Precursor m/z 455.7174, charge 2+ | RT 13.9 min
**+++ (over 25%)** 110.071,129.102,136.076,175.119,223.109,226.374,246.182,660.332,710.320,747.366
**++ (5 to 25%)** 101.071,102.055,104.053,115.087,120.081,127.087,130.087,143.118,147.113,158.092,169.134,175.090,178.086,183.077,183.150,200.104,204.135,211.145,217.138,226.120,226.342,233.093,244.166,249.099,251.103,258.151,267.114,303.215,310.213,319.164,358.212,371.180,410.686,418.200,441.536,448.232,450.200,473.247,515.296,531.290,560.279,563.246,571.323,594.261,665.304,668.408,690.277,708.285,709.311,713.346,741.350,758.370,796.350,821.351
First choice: YSEIQDR
Conf.: very high
Cleavages seen: 4 of 6
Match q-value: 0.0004
Measured neutral mass: 909.420 Da
Residues whose order the peaks leave open: I4-D6
What each peak is:
| m/z | ion |
|---|---|
| 101.071 | Q immonium |
| 102.055 | E immonium |
| 136.076 | Y immonium |
| 158.092 | y1-NH3 |
| 175.119 | y1 |
| 223.109 | a2 |
| 233.093 | b2-H2O |
| 251.103 | b2 |
| 531.290 | y4 |
| 660.332 | y5 |
| 747.366 | y6 |

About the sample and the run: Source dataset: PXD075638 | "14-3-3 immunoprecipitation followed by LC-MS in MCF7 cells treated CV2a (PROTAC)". Source species: Homo sapiens. Sample conditions: strain: MCF7; material: cells; extract: pan-14-3-3 immunoprecipitation. Protein cleavage by trypsin. Spectra were acquired by HCD fragmentation; the instrument was Orbitrap Exploris 480.